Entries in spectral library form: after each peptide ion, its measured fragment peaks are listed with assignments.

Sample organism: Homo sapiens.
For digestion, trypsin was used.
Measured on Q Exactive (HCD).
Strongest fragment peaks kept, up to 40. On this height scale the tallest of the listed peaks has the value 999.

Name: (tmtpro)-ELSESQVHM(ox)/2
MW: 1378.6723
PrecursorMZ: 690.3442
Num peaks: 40
101.071 72 imm Q
102.055 62 imm E
110.072 999 imm H
138.066 36
156.077 57
166.053 82 y1
166.061 43
175.119 38
199.071 51
209.139 37 int VH-CO
216.098 59 int SQ
221.103 106
230.170 50
237.134 83 int VH
239.114 383 y2-CH4SO
285.101 65 y2-H2O
303.112 277 y2
305.214 48 cleaved tag
321.209 99
338.182 36 y3-CH4SO
373.206 48
406.262 35 a1
416.722 40
434.257 213 b1
451.319 35
547.341 183 b2
616.363 68 b3-H2O
634.373 153 b3
658.344 58 p-CH4SO++
735.421 44 a4
763.415 244 b4
789.425 53
832.436 102 b5-H2O
850.447 201 b5
867.474 108
950.510 108 a6
960.496 127 b6-H2O
978.505 361 b6
1049.579 41 a7
1077.574 139 b7
Est. probability: 99%

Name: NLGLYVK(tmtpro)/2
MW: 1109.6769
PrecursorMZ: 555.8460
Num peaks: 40
110.072 154
120.081 146
136.076 484 imm Y
138.091 34
141.102 60
143.118 65 int LG-CO
146.081 105
155.118 116
158.092 38
171.113 48 int LG
175.087 42
175.119 194
183.113 164
200.139 522 a2
211.108 280 b2-NH3
226.118 101
228.134 999 b2
230.170 122
233.180 84
235.144 70
249.160 39
266.186 42
268.129 111 b3-NH3
285.156 461 b3
305.214 157 cleaved tag
323.225 33
334.176 48 int GLY
366.267 132
376.251 64
388.288 61
418.299 39
450.317 34
451.320 743 y1
550.388 407 y2
686.416 42
713.452 246 y3
826.536 35 y4
883.557 71 y5
952.532 33
954.544 36
Est. probability: 99%

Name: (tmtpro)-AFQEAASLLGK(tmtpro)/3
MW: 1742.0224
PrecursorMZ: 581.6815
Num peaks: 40
101.071 120 imm Q
102.055 244 imm E
120.081 250 imm F
173.129 54 int SL-CO
201.123 59 int SL
212.103 121
229.118 50
230.170 157
233.180 50
241.081 124
258.108 80 int QE
270.676 72
305.214 186 cleaved tag
326.192 347
348.257 49 a1
376.251 415 b1
388.288 57
390.303 106
390.714 496
418.298 341
426.232 153
435.325 96
451.320 625 y1
468.278 50
508.341 999 y2
517.367 380
523.320 579 b2
540.346 134
564.404 190
565.366 61
616.435 541
621.425 390 y3
623.382 52 a3
651.378 562 b3
715.503 277
780.420 491 b4
851.457 175 b5
922.496 85 b6
991.516 295 b7-H2O
1009.528 79 b7
Est. probability: 99%